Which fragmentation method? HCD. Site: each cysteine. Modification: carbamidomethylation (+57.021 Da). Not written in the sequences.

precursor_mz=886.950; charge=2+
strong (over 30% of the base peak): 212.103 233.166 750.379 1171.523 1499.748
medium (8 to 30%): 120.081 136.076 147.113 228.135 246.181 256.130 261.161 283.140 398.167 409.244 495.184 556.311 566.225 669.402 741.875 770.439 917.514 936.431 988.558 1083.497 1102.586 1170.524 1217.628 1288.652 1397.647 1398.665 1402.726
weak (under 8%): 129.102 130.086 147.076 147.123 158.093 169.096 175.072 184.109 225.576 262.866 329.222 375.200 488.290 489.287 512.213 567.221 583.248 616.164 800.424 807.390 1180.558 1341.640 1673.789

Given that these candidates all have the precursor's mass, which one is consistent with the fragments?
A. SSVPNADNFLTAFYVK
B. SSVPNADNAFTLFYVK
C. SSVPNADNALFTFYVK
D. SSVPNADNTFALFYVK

Best fit: B
The number of matched b and y ions is 12 for A, 15 for B, 13 for C and 13 for D.

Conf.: firm, 99%
Annotation: 120.08: immonium F; 129.10: y1-H2O; 130.09: y1-NH3; 136.08: immonium Y; 147.08: a2; 147.11: y1; 175.07: b2; 184.11: int(PN-CO); 212.10: int(PN); 233.17: int(LF-CO); 246.18: y2; 256.13: b3-H2O; 261.16: int(LF); 283.14: int(PNA); 398.17: int(PNAD); 409.24: y3; 512.21: int(PNADN); 556.31: y4; 583.25: int(PNADNA); 669.40: y5; 741.88: y13-NH3^2+; 750.38: y13^2+; 770.44: y6; 917.51: y7; 988.56: y8; 1102.59: y9; 1217.63: y10; 1288.65: y11; 1402.73: y12; 1499.75: y13